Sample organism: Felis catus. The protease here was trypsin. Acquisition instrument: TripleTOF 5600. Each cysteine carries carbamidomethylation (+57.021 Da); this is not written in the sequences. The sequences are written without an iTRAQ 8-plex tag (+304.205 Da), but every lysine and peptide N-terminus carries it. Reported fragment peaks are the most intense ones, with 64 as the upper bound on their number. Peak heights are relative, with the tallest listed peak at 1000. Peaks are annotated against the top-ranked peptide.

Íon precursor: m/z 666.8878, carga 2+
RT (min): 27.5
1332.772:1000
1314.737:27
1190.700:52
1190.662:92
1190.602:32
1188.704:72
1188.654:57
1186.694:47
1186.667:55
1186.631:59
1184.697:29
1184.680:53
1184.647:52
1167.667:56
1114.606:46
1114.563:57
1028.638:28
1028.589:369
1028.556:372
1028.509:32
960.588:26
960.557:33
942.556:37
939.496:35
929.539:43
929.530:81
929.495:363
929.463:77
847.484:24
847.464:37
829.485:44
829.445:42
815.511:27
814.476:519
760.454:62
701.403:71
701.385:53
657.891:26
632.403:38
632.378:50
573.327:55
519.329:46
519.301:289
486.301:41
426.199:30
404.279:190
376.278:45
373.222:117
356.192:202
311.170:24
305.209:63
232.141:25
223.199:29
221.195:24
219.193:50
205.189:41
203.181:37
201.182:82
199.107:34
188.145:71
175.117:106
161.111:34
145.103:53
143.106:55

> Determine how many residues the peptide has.
Length: 9 residues.

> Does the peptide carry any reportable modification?
No modifications to list.

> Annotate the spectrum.
| m/z | ion |
|---|---|
| 175.117 | y1 +R |
| 373.222 | y3 +PT |
| 486.301 | y4 +L |
| 573.327 | y5 +S |
| 701.403 | y6 +Q |
| 814.476 | y7 +L |
| 929.495 | y8 +D |
| 404.279 | b1 +V |
| 519.301 | b2 +D |
| 632.403 | b3 +L |
| 760.454 | b4 +Q |
| 847.484 | b5 +S |
| 960.557 | b6 +L |
| 356.192 | y3-NH3 |
| 829.485 | b5-H2O |
| 942.556 | b6-H2O |
| 376.278 | a1 |
| 657.891 | prec-H2O 2+ |
| 1332.772 | prec |
| 305.209 | whole tag |

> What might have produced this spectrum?
VDLQSLPTR
Estimated probability: 99%

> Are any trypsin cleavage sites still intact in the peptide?
No missed sites.

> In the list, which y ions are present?
y1, y3, y4, y5, y6, y7 and y8.

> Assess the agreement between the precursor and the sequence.
That is an error of -7.9 ppm, since the calculated m/z is 666.8931.